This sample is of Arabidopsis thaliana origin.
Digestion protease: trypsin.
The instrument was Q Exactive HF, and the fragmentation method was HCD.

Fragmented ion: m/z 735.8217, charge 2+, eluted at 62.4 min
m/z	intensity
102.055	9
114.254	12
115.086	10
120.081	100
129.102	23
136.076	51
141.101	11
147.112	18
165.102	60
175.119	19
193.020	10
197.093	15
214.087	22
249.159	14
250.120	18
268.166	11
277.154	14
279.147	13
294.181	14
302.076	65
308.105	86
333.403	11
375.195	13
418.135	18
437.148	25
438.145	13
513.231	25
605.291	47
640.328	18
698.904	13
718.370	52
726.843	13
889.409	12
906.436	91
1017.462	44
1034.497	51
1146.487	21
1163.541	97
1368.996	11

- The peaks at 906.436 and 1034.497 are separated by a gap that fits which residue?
  The match is glutamine (Q): gap 128.061, residue mass 128.059.

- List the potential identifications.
  FC[Carbamidomethyl]EQGMLTEAER - 0.99

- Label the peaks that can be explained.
  - y1, 175.12
- y3, 375.20
- y5, 605.29
- y6, 718.37
- y8, 906.44
- y9, 1034.50
- y10, 1163.54
- b2, 308.11
- b3, 437.15
- y8-NH3, 889.41
- y9-NH3, 1017.46
- y10-NH3, 1146.49
- imm(E), 102.06
- imm(F), 120.08